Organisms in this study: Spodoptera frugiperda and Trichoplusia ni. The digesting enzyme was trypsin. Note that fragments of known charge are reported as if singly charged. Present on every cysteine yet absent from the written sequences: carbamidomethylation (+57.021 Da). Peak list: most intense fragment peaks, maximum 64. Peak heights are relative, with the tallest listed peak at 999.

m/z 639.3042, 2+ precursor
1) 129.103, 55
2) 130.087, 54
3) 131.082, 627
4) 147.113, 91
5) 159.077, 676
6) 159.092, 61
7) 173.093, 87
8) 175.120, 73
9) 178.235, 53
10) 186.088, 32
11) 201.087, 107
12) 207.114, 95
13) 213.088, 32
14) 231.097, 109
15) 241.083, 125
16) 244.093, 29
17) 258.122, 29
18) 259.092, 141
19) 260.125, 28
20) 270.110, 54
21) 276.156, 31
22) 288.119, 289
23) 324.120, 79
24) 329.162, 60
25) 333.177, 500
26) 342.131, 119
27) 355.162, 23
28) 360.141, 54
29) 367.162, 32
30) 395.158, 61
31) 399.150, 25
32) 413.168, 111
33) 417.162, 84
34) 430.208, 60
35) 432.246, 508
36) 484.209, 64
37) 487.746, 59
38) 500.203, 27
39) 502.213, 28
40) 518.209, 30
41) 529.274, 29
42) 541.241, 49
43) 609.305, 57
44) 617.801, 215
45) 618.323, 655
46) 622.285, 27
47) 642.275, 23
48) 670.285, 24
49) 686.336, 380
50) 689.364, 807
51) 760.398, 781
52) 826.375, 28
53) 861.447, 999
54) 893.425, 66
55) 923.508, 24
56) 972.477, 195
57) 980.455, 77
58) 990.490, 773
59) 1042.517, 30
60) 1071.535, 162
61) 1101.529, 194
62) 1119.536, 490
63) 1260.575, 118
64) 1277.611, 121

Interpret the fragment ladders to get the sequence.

For the precursor at m/z 639.3042 in charge state 2+, the neutral mass is 1276.594 Da.

y ions read from the C-terminal end; the starting point is water plus a proton (19.018):
y1 147.113: +128.095 = K
y2 276.156: +129.043 = E
y3 333.177: +57.021 = G
y4 432.246: +99.069 = V
y5 618.323: +186.077 = W
y6 689.364: +71.041 = A
y7 760.398: +71.034 = A
y8 861.447: +101.049 = T
y9 990.490: +129.043 = E
y10 1119.536: +129.046 = E
Last y ion to whole peptide (MH+): 158.07 = a gap that may be A + S, or G + T (this step gives no order)

b ions: N-terminus first, starting mass one proton (1.007):
b2 159.077: +158.070 = a gap that may be A + S, or G + T (this step gives no order)
b3 288.119: +129.042 = E
b4 417.162: +129.043 = E
b5 518.209: +101.047 = T

The steps fix {158.070}EETAAWVGEK, where a mass stands for residues that they leave open.

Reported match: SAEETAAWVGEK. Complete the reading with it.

The gap of 158.070 is SA, calculated 158.069.
Its calculated mass is 1276.594 Da, and the precursor gives 1276.594.

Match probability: 0.99
Fragment assignments: y1 at 147.113, y2 at 276.156, y3 at 333.177, y4 at 432.246, y5 at 618.323, y6 at 689.364, y7 at 760.398, y8 at 861.447, y9 at 990.490, y10 at 1119.536, b2 at 159.077, b3 at 288.119, b4 at 417.162, b5 at 518.209, y1-H2O at 129.103, y1-NH3 at 130.087, y9-H2O at 972.477, y10-H2O at 1101.529, b3-H2O at 270.110, b4-H2O at 399.150, b5-H2O at 500.203, b7-H2O at 642.275, a2 at 131.082, a3 at 260.125, TA internal at 173.093, AE internal at 201.087, ET-H2O internal at 213.088, ET internal at 231.097, EE-H2O internal at 241.083, AW internal at 258.122, EE internal at 259.092, AAW internal at 329.162, EET-H2O internal at 342.131, EET internal at 360.141, TAAW internal at 430.208, immonium W at 159.092